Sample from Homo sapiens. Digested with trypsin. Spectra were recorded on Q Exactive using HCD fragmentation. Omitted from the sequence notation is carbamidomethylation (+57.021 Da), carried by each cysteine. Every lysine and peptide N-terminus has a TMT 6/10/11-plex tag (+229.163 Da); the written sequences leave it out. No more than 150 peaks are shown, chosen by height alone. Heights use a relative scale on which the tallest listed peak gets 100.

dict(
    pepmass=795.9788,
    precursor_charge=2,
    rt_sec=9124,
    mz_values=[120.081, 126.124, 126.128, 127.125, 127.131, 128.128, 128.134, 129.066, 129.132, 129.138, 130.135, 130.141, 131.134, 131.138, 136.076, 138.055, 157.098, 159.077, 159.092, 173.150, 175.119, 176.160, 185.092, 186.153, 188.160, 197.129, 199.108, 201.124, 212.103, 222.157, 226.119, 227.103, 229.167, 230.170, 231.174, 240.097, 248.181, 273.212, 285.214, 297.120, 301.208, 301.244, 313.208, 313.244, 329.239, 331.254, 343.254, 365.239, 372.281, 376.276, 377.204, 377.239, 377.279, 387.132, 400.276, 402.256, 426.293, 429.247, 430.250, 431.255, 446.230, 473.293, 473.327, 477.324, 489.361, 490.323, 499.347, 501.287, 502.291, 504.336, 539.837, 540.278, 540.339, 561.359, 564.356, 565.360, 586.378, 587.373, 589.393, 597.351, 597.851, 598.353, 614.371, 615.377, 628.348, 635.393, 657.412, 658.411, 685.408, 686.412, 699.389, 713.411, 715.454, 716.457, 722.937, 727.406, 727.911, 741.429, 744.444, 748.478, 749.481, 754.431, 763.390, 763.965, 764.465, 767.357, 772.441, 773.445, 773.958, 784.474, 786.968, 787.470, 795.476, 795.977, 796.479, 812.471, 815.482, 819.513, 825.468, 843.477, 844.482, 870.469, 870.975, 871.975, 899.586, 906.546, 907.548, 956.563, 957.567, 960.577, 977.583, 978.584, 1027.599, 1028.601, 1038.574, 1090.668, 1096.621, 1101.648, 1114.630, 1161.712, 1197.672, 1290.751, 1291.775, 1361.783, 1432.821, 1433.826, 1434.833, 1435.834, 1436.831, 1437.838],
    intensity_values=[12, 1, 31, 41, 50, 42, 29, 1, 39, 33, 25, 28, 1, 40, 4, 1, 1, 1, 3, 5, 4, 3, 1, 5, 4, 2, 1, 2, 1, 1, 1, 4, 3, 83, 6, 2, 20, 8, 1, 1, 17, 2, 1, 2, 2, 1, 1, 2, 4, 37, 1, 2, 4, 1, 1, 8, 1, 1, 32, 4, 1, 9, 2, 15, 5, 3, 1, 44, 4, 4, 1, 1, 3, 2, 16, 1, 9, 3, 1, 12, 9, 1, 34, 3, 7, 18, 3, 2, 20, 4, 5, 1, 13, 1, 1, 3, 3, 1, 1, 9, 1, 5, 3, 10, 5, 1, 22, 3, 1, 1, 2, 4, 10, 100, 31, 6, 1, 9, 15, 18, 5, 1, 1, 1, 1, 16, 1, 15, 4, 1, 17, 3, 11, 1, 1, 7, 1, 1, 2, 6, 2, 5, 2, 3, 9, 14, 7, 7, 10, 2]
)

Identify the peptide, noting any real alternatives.
AEALASAIASTK [0.99]

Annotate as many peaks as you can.
126.124: reporter
126.128: reporter
127.125: reporter
127.131: reporter
128.128: reporter
128.134: reporter
129.132: reporter
129.138: reporter
130.135: reporter
130.141: reporter
131.134: reporter
131.138: reporter
159.077: internal AS
230.170: whole tag
231.174: whole tag M+1
273.212: a1
301.208: b1
376.276: y1
377.279: y1 M+1
402.256: a2
430.250: b2
431.255: b2 M+1
473.293: a3
477.324: y2
501.287: b3
502.291: b3 M+1
564.356: y3
565.360: y3 M+1
586.378: a4
614.371: b4
615.377: b4 M+1
635.393: y4
657.412: a5
658.411: a5 M+1
685.408: b5
686.412: b5 M+1
744.444: a6
748.478: y5
749.481: y5 M+1
754.431: b6-H2O
772.441: b6
773.445: b6 M+1
786.968: precursor-H2O++
787.470: precursor-NH3++
795.977: precursor++
796.479: precursor++ M+1
815.482: a7
819.513: y6
825.468: b7-H2O
843.477: b7
844.482: b7 M+1
906.546: y7
907.548: y7 M+1
956.563: b8
957.567: b8 M+1
977.583: y8
978.584: y8 M+1
1027.599: b9
1028.601: b9 M+1
1090.668: y9
1096.621: b10-H2O
1114.630: b10
1161.712: y10
1197.672: b11-H2O
1290.751: y11

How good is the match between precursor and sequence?
Calculated m/z: 795.9770; error: +2.3 ppm.

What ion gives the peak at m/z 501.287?
That peak, m/z 501.287, is b3: the first 3 residues (AEA), charge 1+.

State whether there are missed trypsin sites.
Missed cleavages: none.